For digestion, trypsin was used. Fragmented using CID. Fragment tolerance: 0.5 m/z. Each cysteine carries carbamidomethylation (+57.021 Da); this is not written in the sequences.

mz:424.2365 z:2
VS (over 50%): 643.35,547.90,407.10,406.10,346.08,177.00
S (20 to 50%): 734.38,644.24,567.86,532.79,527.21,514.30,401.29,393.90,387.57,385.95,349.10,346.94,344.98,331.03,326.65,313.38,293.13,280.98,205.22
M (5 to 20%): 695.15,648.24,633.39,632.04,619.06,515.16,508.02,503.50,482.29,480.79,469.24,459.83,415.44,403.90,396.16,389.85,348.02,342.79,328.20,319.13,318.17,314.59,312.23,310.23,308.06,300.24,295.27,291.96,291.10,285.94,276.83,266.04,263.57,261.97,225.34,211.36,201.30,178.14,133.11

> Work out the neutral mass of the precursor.
Subtract 1.00728 from the m/z and multiply the result by 2: 846.458 Da.

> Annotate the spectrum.
300.24	y2
401.29	y3
514.30	y4
643.35	y5
205.22	b2
177.00	a2
415.44	precursor-H2O++
644.24	y5 isotope

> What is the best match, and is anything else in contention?
GFELTFK(+6)
ID confidence: 99%
Runners-up: none found

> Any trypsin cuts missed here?
No, none.